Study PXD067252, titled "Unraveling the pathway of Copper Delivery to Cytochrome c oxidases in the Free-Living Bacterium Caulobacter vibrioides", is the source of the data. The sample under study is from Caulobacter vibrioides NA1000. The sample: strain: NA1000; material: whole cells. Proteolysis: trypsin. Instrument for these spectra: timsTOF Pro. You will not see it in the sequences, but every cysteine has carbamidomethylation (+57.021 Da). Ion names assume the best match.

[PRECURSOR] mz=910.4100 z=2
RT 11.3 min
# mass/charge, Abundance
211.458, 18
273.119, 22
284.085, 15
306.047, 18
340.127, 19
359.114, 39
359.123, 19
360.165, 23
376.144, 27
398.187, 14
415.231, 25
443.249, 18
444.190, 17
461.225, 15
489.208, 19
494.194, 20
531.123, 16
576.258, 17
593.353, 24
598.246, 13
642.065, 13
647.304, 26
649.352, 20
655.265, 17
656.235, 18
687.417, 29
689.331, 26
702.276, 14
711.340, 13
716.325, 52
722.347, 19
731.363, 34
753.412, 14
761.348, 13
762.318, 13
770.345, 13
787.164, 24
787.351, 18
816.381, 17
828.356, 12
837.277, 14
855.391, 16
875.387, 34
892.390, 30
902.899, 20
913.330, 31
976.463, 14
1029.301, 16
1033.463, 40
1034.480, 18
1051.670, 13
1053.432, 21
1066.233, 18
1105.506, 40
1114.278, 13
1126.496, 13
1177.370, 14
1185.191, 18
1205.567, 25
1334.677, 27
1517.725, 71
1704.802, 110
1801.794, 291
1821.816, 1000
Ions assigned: 273.119 [y2-NH3]; 284.085 [b3-H2O]; 359.123 [b4]; 598.246 [b6-NH3]; 647.304 [y6]; 716.325 [b7]; 722.347 [y14-H2O++]; 731.363 [y14++]; 761.348 [y7]; 770.345 [b8-NH3]; 787.351 [b8]; 875.387 [y8]; 976.463 [y9]; 1033.463 [y10]; 1205.567 [y12]; 1704.802 [y17]
Best hit: DGEGQKTAGTNNAANTDR - 99%
Modifications: none
Elemental formula: C69H114N26O32
Monoisotopic mass: 1818.8092 Da
Cleavages seen: 9 of 17
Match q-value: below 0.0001
From protein: TonB-dependent outer membrane channel HutA (hutA, A0A0H3CA06)
Residues: 226-243
Taxon: Caulobacter vibrioides
Observed mass: 1818.805 Da
Order not fixed by the main ion series: G2-G4, Q5-K6, A13-R18